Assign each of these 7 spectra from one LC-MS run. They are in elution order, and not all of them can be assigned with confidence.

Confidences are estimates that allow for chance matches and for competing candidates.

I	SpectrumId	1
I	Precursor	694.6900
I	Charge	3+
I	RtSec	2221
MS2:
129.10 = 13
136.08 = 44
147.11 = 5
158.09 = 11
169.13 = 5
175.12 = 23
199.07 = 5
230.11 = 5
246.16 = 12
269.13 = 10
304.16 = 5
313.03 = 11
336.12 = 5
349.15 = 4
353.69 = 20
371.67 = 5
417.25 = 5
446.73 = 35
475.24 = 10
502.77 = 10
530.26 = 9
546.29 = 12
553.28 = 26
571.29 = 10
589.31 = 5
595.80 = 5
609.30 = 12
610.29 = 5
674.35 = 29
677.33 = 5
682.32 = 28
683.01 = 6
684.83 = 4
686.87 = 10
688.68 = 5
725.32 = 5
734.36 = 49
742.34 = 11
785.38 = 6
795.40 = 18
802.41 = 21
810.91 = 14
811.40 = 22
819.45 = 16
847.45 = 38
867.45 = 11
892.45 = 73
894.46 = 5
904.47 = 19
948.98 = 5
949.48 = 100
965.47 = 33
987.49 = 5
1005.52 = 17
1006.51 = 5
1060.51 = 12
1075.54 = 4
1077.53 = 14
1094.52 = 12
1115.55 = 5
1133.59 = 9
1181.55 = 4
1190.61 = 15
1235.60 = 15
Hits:
- KQKN(deam)AYIGTQGPLENTYR: uncertain, 55%
- KQ(deam)KNAYIGTQGPLENTYR: outside chance, 35%
The doubt is over which residue is modified.
Taxon: Homo sapiens; Measured neutral mass: 2081.048 Da
Labelled peaks, assuming the first: immonium Y at 136.08; y1-17 at 158.09; y1 at 175.12; internal TQ at 230.11; y7(2+) at 446.73; y8(2+) at 475.24; y9-18(2+) at 530.26; y4 at 553.28; b11(2+) at 595.80; y11-18(2+) at 609.30; y5 at 682.32; p-18(3+) at 688.68; y6 at 795.40; y7 at 892.45; y16-18(2+) at 904.47; y8 at 949.48; b9 at 1005.52; y9-17 at 1060.51; y9 at 1077.53; b10 at 1133.59; b11 at 1190.61; y11 at 1235.60

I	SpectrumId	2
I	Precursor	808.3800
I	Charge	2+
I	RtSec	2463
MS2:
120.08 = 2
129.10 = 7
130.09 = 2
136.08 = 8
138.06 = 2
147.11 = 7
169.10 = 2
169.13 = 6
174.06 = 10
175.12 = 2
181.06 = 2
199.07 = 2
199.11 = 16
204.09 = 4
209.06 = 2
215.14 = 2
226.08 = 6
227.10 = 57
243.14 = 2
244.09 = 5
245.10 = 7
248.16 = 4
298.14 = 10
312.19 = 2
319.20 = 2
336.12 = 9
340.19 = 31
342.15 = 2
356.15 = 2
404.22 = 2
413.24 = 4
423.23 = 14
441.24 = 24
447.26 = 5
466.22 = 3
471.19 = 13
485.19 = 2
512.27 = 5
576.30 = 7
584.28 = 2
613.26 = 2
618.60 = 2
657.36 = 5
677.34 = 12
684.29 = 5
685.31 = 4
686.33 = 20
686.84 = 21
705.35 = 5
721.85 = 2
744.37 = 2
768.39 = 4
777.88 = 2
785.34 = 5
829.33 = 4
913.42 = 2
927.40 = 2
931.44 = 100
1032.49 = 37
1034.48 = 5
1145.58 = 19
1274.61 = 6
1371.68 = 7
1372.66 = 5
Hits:
- (ac)-MAPELTPEEEQATK: secure, 99%
Taxon: Homo sapiens; Measured neutral mass: 1614.745 Da
Labelled peaks: y1-18 at 129.10; y1-17 at 130.09; y1 at 147.11; internal AP at 169.10; b1 at 174.06; internal TP at 199.11; internal LT at 215.14; internal PE at 227.10; internal EL at 243.14; b2 at 245.10; y2 at 248.16; internal APE at 298.14; internal LTP at 312.19; y3 at 319.20; internal PEL at 340.19; b3 at 342.15; internal PEE at 356.15; internal PELT at 441.24; y4 at 447.26; y8(2+) at 466.22; b4 at 471.19; internal PEEE at 485.19; y5 at 576.30; b5 at 584.28; y12-18(2+) at 677.34; b6 at 685.31; y12(2+) at 686.33; y12(2+) isotope at 686.84; y6 at 705.35; y13(2+) at 721.85; y8-18 at 913.42; y8 at 931.44; y9 at 1032.49; y10 at 1145.58; y11 at 1274.61; y12 at 1371.68

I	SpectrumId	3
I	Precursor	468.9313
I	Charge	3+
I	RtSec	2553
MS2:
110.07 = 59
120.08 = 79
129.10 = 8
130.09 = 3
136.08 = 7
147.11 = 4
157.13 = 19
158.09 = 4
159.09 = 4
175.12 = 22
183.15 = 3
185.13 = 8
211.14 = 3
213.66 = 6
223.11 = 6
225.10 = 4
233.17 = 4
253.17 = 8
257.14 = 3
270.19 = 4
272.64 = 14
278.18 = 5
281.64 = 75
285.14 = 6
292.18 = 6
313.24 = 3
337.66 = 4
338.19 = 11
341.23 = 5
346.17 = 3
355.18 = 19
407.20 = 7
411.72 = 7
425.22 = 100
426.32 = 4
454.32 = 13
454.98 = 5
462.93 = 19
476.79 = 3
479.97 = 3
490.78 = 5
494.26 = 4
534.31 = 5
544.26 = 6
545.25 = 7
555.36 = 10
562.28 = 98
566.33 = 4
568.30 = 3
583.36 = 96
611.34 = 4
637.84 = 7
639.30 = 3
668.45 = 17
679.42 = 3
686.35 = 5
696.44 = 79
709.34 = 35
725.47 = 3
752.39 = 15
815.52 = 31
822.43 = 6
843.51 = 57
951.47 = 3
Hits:
- LRAIELFHSYR: secure, 99%
Taxon: Homo sapiens; Measured neutral mass: 1403.772 Da
Labelled peaks: immonium H at 110.07; immonium F at 120.08; immonium Y at 136.08; internal AI-28 at 157.13; y1-17 at 158.09; y1 at 175.12; internal AI at 185.13; internal HS at 225.10; b2-17 at 253.17; internal FH-28 at 257.14; b2 at 270.19; y4-18(2+) at 272.64; y4(2+) at 281.64; internal FH at 285.14; b5(2+) at 292.18; a3 at 313.24; y2 at 338.19; b3 at 341.23; y5-18(2+) at 346.17; y5(2+) at 355.18; y3-18 at 407.20; y6(2+) at 411.72; y3 at 425.22; a4 at 426.32; b4 at 454.32; p-18(3+) at 462.93; b8(2+) at 490.78; b9(2+) at 534.31; y4-18 at 544.26; y4-17 at 545.25; a5 at 555.36; y4 at 562.28; b5-17 at 566.33; y9(2+) at 568.30; b5 at 583.36; y10-17(2+) at 637.84; a6 at 668.45; b6-17 at 679.42; b6 at 696.44; y5 at 709.34; a7 at 815.52; y6 at 822.43; b7 at 843.51; y7 at 951.47

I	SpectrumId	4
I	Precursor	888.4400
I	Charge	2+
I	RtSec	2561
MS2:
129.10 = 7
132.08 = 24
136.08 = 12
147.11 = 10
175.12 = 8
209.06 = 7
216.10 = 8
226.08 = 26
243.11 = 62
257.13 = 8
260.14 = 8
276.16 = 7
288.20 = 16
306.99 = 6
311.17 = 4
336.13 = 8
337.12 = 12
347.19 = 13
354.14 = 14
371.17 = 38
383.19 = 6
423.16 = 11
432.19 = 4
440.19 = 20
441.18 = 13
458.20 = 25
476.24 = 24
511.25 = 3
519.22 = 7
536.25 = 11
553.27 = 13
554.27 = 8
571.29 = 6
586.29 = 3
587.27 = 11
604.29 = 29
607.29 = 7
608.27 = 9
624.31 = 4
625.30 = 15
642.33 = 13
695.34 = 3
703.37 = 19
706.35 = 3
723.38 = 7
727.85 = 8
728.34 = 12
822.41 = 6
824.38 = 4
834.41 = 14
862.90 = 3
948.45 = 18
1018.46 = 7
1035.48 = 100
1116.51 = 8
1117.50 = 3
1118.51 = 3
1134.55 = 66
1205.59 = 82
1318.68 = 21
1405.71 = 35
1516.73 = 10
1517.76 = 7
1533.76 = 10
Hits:
- NQQSLAVSNMGARSKGQ: probable, 90%
Taxon: Homo sapiens; Measured neutral mass: 1774.865 Da
Labelled peaks: internal QS at 216.10; b2-17 at 226.08; b2 at 243.11; internal QQ at 257.13; b3-17 at 354.14; b3 at 371.17; b4-18 at 440.19; b4-17 at 441.18; b4 at 458.20; b5-18 at 553.27; b5-17 at 554.27; b5 at 571.29; b6-18 at 624.31; b6-17 at 625.30; b6 at 642.33; y14(2+) at 703.37; b7-18 at 723.38; y16-18(2+) at 822.41; y8 at 834.41; y9 at 948.45; y10-17 at 1018.46; y10 at 1035.48; y11 at 1134.55; y12 at 1205.59; y13 at 1318.68; y14 at 1405.71; y15-17 at 1516.73; y15 at 1533.76

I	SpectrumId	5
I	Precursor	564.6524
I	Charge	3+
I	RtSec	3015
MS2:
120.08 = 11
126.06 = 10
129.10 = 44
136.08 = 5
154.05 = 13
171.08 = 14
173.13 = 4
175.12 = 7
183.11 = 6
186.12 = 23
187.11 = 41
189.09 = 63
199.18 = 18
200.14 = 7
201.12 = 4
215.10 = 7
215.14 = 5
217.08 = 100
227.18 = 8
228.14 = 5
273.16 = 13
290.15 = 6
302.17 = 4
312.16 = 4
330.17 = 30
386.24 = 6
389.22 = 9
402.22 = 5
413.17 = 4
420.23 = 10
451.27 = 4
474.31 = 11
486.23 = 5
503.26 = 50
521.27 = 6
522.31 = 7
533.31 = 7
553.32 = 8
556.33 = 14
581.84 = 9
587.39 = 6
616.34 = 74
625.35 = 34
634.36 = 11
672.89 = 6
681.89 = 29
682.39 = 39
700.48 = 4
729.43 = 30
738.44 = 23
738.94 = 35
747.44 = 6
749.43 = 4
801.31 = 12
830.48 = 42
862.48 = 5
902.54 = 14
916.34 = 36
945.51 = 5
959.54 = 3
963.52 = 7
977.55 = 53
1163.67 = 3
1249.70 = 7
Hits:
- SEILSGKFTILNVRD: secure, 99%
Taxon: Homo sapiens; Measured neutral mass: 1690.935 Da
Labelled peaks: immonium F at 120.08; internal LS-28 at 173.13; internal LS-18 at 183.11; internal GK at 186.12; a2 at 189.09; internal IL-28 at 199.18; internal LN-28 at 200.14; internal LS at 201.12; internal TI at 215.14; b2 at 217.08; internal IL at 227.18; internal LN at 228.14; internal SGK at 273.16; y2 at 290.15; a3 at 302.17; b3-18 at 312.16; b3 at 330.17; internal LSGK at 386.24; y3 at 389.22; internal SGKF at 420.23; y4-17 at 486.23; y4 at 503.26; y9(2+) at 553.32; y10(2+) at 581.84; y5 at 616.34; y11(2+) at 625.35; y12-18(2+) at 672.89; y12(2+) at 681.89; y12(2+) isotope at 682.39; y6 at 729.43; y13(2+) at 738.44; y13(2+) isotope at 738.94; y7 at 830.48; b8 at 862.48; b9-18 at 945.51; y8-18 at 959.54; b9 at 963.52; y8 at 977.55; y11 at 1249.70

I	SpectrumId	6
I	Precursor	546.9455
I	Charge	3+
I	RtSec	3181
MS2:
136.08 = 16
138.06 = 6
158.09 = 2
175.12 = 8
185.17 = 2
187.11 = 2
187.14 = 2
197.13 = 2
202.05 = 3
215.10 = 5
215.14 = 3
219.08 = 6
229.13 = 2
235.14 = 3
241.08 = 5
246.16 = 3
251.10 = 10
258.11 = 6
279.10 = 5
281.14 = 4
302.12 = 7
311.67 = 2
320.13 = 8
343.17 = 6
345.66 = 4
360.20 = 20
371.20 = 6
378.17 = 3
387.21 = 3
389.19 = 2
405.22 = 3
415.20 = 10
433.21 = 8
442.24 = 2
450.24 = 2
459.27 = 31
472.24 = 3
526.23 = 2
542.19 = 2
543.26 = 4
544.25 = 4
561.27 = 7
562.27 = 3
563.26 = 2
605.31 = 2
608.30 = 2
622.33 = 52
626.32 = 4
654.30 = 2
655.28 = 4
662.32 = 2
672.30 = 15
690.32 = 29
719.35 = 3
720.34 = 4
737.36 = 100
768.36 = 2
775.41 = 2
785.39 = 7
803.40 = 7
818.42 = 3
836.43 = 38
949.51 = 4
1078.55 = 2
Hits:
- AM(ox)TIQELVDYVNAR: secure, 99%
Taxon: Homo sapiens; Measured neutral mass: 1637.815 Da
Labelled peaks: immonium Y at 136.08; y1-17 at 158.09; y1 at 175.12; internal VD-28 at 187.11; internal TI-28 at 187.14; internal TI-18 at 197.13; internal VD at 215.10; internal TI at 215.14; b2 at 219.08; y2-17 at 229.13; y2 at 246.16; internal DY-28 at 251.10; internal QE at 258.11; internal DY at 279.10; b3-18 at 302.12; y5(2+) at 311.67; b3 at 320.13; y3-17 at 343.17; y3 at 360.20; internal IQE at 371.20; internal VDY at 378.17; a4 at 405.22; b4-18 at 415.20; b4 at 433.21; y4-17 at 442.24; y4 at 459.27; internal TIQE at 472.24; b5-18 at 543.26; b5-17 at 544.25; b5 at 561.27; y5-17 at 605.31; y5 at 622.33; b6-64 at 626.32; a6 at 662.32; b6-18 at 672.30; b6 at 690.32; y6-18 at 719.35; y6-17 at 720.34; y6 at 737.36; a7 at 775.41; b7-18 at 785.39; b7 at 803.40; y7-18 at 818.42; y7 at 836.43; y8 at 949.51; y9 at 1078.55

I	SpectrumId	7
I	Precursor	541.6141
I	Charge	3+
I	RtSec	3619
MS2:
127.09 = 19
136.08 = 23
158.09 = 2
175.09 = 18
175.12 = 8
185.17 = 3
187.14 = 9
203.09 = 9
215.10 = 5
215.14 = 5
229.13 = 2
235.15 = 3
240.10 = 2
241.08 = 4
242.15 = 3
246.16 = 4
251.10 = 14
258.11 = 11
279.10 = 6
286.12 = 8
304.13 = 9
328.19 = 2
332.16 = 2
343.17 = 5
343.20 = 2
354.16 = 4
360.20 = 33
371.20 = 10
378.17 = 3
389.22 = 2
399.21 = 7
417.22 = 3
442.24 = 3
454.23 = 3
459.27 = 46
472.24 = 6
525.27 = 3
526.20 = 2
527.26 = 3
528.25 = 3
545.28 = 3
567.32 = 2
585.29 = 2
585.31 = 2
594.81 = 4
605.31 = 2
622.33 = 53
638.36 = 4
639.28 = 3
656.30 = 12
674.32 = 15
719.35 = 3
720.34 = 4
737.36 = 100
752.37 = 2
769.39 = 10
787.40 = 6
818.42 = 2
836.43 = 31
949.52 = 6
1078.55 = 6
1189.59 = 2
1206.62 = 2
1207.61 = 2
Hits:
- AMTIQELVDYVNAR: secure, 99%
Taxon: Homo sapiens; Measured neutral mass: 1621.820 Da
Labelled peaks: immonium Y at 136.08; y1-17 at 158.09; a2 at 175.09; y1 at 175.12; internal TI-28 at 187.14; b2 at 203.09; internal VD at 215.10; internal TI at 215.14; y2-17 at 229.13; internal QE-18 at 240.10; internal IQ at 242.15; y2 at 246.16; internal DY-28 at 251.10; internal QE at 258.11; internal DY at 279.10; b3-18 at 286.12; b3 at 304.13; internal LVD at 328.19; y3-17 at 343.17; y3 at 360.20; internal IQE at 371.20; internal VDY at 378.17; a4 at 389.22; b4-18 at 399.21; b4 at 417.22; y4 at 459.27; internal TIQE at 472.24; b5-18 at 527.26; b5-17 at 528.25; b5 at 545.28; y10-18(2+) at 594.81; y5-17 at 605.31; y5 at 622.33; b6-18 at 656.30; b6 at 674.32; y6-18 at 719.35; y6-17 at 720.34; y6 at 737.36; b7-18 at 769.39; b7 at 787.40; y7-18 at 818.42; y7 at 836.43; y8 at 949.52; y9 at 1078.55; y10-17 at 1189.59; y10 at 1206.62; y10 isotope at 1207.61

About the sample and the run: The biological material was derived from Homo sapiens. Fragmentation technique: HCD.